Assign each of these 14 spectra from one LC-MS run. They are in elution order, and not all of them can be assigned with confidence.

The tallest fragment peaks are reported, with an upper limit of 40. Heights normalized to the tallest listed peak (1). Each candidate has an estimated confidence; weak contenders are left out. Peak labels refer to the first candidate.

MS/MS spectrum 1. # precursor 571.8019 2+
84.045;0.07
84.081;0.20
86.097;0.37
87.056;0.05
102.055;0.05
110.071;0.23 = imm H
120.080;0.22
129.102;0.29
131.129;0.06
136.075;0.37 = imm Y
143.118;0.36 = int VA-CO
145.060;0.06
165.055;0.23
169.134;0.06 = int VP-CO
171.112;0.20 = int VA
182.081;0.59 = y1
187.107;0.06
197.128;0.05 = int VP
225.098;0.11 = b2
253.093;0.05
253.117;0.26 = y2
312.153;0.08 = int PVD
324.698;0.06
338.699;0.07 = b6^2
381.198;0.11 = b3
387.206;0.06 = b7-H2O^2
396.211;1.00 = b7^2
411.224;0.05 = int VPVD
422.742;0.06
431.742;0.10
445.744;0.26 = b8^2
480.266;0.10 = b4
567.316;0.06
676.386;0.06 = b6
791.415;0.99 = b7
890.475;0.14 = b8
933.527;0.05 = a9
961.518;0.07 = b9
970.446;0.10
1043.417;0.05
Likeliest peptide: SHRVPVDVAY (confident, 99%)
Mods: none
Calculated mass: 1141.5880 Da
Explained intensity: 71%
Bonds covered: 7 of 9
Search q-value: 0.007

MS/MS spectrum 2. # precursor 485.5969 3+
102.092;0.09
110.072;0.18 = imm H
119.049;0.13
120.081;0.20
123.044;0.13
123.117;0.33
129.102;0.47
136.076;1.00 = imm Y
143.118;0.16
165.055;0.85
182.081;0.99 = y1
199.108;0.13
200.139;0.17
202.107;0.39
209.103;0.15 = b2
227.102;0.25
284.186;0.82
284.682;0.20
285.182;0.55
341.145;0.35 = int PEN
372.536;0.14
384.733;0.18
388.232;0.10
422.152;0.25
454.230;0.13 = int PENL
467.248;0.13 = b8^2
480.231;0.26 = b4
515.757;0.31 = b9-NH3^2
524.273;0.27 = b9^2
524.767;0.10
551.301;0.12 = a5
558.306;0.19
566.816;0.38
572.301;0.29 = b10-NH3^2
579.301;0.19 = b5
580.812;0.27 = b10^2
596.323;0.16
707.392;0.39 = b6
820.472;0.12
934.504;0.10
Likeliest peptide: AHRDVKPENLLY (confident, 99%)
Mods: none
Calculated mass: 1453.7678 Da
Explained intensity: 43%
Bonds covered: 8 of 11
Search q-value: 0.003

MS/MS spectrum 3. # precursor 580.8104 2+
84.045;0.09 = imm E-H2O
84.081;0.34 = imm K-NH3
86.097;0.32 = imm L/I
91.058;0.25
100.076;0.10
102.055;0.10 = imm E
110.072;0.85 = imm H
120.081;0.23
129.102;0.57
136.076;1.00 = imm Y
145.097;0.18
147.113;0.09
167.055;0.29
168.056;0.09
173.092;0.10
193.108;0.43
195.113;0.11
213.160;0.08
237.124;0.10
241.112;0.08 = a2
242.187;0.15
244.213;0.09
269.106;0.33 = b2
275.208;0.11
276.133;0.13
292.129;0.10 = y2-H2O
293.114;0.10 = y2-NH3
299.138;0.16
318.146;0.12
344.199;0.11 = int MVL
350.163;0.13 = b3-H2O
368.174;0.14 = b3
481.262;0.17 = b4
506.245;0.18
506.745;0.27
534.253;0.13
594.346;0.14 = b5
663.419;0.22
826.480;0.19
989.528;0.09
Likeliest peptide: HMVLLKEQY (probable, 95%)
Mods: none
Calculated mass: 1159.6060 Da
Explained intensity: 47%
Bonds covered: 4 of 8
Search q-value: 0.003

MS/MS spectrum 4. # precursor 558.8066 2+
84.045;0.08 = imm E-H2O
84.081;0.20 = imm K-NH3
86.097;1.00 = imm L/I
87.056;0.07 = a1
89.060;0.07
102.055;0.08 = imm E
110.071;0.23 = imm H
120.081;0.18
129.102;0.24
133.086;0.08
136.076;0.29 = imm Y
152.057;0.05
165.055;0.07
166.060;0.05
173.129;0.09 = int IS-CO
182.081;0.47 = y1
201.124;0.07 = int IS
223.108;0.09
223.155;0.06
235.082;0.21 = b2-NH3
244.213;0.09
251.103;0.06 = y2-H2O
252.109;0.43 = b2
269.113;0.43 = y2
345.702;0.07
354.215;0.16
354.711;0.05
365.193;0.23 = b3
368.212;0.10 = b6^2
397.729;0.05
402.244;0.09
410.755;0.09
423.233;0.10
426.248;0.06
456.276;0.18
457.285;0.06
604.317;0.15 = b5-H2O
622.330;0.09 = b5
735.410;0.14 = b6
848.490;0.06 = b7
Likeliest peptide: NHLKEIISY (confident, 99%)
Mods: none
Calculated mass: 1115.5975 Da
Explained intensity: 70%
Bonds covered: 6 of 8
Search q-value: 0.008

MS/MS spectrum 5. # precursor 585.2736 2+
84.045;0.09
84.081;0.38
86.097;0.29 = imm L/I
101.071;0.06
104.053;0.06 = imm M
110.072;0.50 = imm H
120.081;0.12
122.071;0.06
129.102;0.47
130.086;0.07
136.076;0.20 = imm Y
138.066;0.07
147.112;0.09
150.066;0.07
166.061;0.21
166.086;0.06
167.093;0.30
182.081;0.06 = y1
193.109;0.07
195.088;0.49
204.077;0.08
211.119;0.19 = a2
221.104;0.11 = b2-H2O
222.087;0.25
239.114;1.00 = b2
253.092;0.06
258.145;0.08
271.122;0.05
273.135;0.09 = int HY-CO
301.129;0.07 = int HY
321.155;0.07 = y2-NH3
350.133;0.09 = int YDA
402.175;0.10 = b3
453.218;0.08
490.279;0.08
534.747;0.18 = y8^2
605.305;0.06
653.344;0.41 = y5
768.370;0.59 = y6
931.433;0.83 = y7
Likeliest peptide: THYDAIMRY (confident, 99%)
Mods: none
Calculated mass: 1168.5335 Da
Explained intensity: 59%
Bonds covered: 5 of 8
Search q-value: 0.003

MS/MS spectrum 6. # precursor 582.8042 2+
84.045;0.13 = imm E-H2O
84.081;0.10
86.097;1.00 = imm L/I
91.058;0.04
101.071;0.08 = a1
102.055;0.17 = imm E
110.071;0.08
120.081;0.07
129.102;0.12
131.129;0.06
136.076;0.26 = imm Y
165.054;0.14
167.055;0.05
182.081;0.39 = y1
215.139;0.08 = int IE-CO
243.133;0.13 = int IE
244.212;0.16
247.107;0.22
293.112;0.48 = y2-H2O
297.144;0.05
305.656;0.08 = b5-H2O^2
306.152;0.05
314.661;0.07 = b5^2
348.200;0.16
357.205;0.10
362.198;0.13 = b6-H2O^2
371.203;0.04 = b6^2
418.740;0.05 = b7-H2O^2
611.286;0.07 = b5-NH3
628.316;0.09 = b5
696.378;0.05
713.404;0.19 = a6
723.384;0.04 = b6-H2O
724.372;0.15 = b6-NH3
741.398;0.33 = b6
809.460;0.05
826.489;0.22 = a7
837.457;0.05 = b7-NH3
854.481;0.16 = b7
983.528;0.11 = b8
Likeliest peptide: QQRQSLIEY (probable, 95%)
Mods: none
Calculated mass: 1163.5935 Da
Explained intensity: 75%
Bonds covered: 4 of 8
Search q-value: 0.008

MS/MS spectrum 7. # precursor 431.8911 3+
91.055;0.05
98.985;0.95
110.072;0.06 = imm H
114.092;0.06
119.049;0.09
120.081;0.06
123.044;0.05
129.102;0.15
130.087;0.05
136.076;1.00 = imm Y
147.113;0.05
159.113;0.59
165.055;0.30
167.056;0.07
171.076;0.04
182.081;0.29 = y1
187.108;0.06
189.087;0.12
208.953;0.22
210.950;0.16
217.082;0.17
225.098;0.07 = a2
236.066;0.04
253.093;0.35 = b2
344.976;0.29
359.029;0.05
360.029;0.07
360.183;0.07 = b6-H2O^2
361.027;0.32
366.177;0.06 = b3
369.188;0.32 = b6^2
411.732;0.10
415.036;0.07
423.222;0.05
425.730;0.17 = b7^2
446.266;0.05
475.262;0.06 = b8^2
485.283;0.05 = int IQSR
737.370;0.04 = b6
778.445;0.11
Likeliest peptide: DHIQSRIVYY (confident, 99%)
Mods: none
Calculated mass: 1292.6513 Da
Explained intensity: 37%
Bonds covered: 6 of 9
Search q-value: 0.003

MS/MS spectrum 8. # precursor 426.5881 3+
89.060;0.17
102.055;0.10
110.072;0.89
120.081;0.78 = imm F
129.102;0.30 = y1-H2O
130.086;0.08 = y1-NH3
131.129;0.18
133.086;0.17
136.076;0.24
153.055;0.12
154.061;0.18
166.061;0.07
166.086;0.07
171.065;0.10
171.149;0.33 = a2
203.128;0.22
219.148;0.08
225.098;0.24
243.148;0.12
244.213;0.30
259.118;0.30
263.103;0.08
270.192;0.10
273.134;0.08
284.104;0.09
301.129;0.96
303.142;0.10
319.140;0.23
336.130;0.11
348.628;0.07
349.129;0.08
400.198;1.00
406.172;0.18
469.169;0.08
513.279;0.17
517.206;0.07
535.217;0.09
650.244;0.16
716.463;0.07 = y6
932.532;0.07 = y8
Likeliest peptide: VVFDTTLQVKK (possible, 60%)

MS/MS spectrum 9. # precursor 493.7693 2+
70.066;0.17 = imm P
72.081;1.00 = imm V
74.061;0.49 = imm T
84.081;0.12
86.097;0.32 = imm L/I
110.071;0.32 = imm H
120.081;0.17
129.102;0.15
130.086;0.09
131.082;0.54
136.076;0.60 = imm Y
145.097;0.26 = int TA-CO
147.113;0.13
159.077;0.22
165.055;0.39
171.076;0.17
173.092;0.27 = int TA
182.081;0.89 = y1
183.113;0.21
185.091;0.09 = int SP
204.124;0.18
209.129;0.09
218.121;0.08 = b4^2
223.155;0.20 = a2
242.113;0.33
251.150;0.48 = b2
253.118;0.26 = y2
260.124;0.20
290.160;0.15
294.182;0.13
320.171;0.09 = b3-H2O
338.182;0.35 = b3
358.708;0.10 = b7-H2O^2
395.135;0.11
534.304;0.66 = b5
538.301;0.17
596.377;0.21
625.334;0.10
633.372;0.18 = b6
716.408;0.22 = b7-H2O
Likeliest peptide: HLSPVVTAY (confident, 99%)
Mods: none
Calculated mass: 985.5233 Da
Explained intensity: 64%
Bonds covered: 7 of 8
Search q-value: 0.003

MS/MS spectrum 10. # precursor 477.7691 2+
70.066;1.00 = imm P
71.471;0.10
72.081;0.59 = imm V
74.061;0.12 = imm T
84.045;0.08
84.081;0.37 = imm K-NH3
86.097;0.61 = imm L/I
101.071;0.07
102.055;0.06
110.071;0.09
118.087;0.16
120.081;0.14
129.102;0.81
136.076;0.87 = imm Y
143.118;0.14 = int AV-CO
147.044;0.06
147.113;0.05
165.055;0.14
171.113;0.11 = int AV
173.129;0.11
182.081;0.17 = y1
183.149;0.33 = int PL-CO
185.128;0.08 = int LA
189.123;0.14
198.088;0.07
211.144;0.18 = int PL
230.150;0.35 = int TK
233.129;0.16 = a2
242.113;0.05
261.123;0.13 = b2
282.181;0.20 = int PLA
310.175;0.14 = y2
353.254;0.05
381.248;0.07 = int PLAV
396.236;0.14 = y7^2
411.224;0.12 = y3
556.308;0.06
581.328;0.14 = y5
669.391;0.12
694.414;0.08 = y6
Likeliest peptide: YPLAVTKY (confident, 99%)
Mods: none
Calculated mass: 953.5222 Da
Explained intensity: 72%
Bonds covered: 6 of 7
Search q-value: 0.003

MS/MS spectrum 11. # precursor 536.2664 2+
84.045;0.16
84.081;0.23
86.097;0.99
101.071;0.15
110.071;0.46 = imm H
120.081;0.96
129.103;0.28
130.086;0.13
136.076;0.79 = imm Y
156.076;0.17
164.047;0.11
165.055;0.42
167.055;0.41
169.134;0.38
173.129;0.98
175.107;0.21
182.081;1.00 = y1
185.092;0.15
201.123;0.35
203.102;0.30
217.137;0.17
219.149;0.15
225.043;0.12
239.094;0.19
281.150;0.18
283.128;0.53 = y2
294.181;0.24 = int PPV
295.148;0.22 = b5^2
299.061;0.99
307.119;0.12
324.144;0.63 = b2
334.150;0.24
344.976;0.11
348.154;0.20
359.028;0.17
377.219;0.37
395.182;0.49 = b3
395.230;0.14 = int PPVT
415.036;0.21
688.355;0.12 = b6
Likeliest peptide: WHAPPVTTY (confident, 99%)
Mods: none
Calculated mass: 1070.5185 Da
Explained intensity: 33%
Bonds covered: 6 of 8
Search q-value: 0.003

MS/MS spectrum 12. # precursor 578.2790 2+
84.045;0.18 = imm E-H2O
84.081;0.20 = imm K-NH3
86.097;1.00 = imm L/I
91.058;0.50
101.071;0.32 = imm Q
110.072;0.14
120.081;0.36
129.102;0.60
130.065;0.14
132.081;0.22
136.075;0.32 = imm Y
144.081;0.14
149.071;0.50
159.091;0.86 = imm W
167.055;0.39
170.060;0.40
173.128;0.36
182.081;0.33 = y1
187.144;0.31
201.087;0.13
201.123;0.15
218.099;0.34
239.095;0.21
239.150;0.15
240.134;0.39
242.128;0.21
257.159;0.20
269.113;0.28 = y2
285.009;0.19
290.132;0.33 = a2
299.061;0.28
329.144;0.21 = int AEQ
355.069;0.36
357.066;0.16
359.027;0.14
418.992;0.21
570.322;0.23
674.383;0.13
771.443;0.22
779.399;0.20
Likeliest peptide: WMAEQKISY (probable, 85%)
Mods: none
Calculated mass: 1154.5430 Da
Explained intensity: 34%
Bonds covered: 2 of 8
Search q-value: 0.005

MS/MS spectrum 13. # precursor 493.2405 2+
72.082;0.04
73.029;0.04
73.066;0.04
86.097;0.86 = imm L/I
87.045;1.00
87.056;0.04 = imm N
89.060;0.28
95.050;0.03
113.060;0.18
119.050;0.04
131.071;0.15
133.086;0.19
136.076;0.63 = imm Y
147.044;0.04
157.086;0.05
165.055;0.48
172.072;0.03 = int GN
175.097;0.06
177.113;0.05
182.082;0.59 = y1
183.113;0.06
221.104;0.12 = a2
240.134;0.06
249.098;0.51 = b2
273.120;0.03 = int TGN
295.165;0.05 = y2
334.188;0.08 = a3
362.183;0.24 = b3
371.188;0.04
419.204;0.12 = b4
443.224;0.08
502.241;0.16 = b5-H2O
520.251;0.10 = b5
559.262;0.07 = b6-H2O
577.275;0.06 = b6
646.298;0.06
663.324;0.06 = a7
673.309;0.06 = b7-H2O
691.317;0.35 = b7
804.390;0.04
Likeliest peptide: [Gln->pyro-Glu]-QHIGTGNLY (confident, 99%)
Mods: cyclisation to pyroglutamate on the N-terminus
Calculated mass: 984.4665 Da
Explained intensity: 58%
Bonds covered: 7 of 8
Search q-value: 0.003

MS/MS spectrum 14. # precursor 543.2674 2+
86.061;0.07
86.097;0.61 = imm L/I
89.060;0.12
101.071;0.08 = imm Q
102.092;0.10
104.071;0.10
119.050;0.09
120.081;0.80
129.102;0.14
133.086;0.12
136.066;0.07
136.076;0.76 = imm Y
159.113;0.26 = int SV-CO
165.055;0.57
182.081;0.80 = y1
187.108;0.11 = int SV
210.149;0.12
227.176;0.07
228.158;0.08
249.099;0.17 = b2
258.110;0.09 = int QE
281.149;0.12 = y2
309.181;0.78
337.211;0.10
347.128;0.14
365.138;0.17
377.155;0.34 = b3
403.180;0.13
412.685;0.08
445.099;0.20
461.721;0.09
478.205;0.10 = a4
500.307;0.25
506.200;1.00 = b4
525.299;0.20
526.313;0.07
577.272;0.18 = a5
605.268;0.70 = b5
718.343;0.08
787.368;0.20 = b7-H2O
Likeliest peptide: [Gln->pyro-Glu]-QHQEVISVY (confident, 99%)
Mods: cyclisation to pyroglutamate on the N-terminus
Calculated mass: 1084.5189 Da
Explained intensity: 54%
Bonds covered: 6 of 8
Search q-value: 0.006

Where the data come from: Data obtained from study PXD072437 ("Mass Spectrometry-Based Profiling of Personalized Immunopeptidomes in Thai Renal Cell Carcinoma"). Species sampled: Homo sapiens. Recorded for this sample: material: kidney tumour tissue; clinical group: renal cell carcinoma; extract: HLA class I immunopeptides (W6/32 immunoprecipitation); fraction: 2. No protease was added before measurement. Note that the instrument was Q Exactive HF.